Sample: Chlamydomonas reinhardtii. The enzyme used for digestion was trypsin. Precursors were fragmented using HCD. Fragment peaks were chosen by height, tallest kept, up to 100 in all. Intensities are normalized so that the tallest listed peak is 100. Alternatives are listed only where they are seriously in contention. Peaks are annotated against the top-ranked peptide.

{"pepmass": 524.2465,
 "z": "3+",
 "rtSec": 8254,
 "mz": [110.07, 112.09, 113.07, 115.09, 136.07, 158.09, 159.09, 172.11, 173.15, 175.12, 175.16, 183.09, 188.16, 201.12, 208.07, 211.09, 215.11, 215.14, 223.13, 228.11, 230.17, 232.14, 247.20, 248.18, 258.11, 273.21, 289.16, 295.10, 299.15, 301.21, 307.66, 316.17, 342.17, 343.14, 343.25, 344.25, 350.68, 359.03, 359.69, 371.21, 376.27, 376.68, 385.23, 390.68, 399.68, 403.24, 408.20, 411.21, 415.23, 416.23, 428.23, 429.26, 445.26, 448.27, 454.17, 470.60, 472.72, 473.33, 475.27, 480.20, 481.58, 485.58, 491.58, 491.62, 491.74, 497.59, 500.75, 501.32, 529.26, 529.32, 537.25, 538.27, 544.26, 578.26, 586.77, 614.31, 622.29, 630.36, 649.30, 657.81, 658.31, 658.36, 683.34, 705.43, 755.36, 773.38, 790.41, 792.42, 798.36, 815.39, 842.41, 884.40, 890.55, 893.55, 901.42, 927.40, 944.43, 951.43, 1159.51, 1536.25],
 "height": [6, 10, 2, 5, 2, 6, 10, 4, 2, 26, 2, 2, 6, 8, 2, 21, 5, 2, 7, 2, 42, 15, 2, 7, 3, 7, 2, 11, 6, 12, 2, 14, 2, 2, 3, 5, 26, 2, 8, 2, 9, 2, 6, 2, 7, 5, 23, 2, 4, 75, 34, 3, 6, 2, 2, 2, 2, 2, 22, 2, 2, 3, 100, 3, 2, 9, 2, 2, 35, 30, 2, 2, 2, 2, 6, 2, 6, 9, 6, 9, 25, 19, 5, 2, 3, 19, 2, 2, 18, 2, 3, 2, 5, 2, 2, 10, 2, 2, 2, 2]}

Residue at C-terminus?
It is arginine (R).

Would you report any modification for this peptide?
Yes. To report: a TMT 6/10/11-plex tag on the N-terminus and phosphorylation on S6.

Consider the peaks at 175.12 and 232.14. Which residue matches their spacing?
A residue mass of 57.02, that of glycine (G), matches the observed gap of 57.02.

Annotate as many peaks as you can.
y1 175.12
y2 232.14
y4 445.26
y4^2+ 223.13
y5^2+ 316.17
b1 301.21
b2 416.23
b3 529.32
b4 658.36
b5 773.38
y1-NH3 158.09
y2-NH3 215.11
y3-NH3 371.21
y4-NH3 428.23
y5-NH3 614.31
y5-NH3^2+ 307.66
y6-H3PO4^2+ 350.68
y7-H3PO4 815.39
y7-H3PO4^2+ 408.20
y8-H3PO4 944.43
y8-H3PO4^2+ 472.72
y9-H3PO4^2+ 529.26
y10-H3PO4^2+ 586.77
b6-H3PO4 842.41
a1 273.21
a3 501.32
a4 630.36
parent-H3PO4^3+ 491.58
imm R-NH3 112.09
imm W 159.09
whole tag 230.17

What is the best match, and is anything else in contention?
{"[+229.1629]-ADLEDS[+79.9663]WGRGR": "99%"}

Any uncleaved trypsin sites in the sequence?
1 found, after R9.

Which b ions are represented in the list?
b1, b2, b3, b4 and b5.